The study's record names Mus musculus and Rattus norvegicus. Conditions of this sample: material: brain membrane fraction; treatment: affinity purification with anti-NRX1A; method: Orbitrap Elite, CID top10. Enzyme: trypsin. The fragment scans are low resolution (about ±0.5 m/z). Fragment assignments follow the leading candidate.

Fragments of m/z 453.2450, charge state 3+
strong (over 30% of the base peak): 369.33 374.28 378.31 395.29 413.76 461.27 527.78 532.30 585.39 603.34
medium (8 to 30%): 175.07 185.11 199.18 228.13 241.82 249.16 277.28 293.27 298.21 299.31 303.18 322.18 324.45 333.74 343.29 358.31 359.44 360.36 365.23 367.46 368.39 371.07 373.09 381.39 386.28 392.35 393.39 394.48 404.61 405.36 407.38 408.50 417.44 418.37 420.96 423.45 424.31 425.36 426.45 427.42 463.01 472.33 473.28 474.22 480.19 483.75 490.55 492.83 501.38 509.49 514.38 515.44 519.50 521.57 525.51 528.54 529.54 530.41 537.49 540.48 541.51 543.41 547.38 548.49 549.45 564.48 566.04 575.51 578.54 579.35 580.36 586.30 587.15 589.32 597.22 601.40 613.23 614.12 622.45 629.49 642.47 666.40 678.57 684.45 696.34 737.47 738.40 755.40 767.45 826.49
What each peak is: 175.07 -> y1+ +R | 303.18 -> y2+ +Q | 374.28 -> y3+ +A | 461.27 -> y4+ +S | 532.30 -> y5+ +A | 603.34 -> y6+ +A | 381.39 -> y8++ +SA | 566.04 -> y13++ | 228.13 -> b2+ +[Carbamidomethyl]-LG | 684.45 -> b8+ | 755.40 -> b9+ +A | 378.31 -> b9++ | 826.49 -> b10+ +A | 413.76 -> b10++ | 369.33 -> b9-H2O++ | 299.31 -> b7++ or b3+ | 492.83 -> b12++ or y11-H2O++
Peptide candidates: {"[Carbamidomethyl]-LGAGGLASAAASAQR": 0.55}
Precursor neutral mass: 1356.713 Da